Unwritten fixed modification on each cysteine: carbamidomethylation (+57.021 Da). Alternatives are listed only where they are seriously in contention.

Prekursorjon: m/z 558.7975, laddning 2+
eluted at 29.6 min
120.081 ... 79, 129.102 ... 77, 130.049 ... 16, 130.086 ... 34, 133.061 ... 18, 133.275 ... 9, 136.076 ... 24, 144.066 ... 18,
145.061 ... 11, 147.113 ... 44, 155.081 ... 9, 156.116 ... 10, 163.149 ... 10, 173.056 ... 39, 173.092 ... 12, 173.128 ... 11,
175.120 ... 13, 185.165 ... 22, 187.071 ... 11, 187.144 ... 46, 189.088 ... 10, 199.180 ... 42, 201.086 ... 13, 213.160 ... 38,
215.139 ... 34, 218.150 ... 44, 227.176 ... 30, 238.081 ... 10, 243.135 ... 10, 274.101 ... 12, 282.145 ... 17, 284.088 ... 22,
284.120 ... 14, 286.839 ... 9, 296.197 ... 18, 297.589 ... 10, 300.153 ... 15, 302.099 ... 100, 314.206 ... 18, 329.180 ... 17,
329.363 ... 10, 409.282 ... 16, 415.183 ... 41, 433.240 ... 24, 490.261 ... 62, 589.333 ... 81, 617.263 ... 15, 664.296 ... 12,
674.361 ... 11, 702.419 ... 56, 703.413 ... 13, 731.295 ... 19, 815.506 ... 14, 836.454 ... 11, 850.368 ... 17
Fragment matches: 129.102 y1-18 | 130.086 y1-17 | 145.061 a2 | 147.113 y1 | 173.056 b2 | 185.165 int(IV-28) | 187.071 int(GE) | 199.180 int(II-28) | 213.160 int(IV) | 215.139 int(EI-28) | 218.150 y2 | 227.176 int(II) | 243.135 int(EI) | 274.101 a3 | 282.145 int(GEI-18) | 284.088 b3-18 | 300.153 int(GEI) | 302.099 b3 | 329.180 y3-17 | 415.183 b4 | 433.240 y4 | 490.261 y5 | 589.333 y6 | 702.419 y7 | 815.506 y8
Candidates:
1. DGEIIVGSQAK | 99%
Explained intensity: 64% | Backbone bonds with an ion: 8 of 10 | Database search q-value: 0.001 | Measured neutral mass: 1115.580 Da | Residues the ladder does not order: D1-G2, S8-Q9

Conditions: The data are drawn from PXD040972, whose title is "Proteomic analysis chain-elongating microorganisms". Conditions of this sample: organism: Clostridium kluyveri-dominated enrichment culture; material: cell pellet; medium: mineral medium. Enzyme used for proteolysis: trypsin. Run on Q Exactive, fragmented with HCD.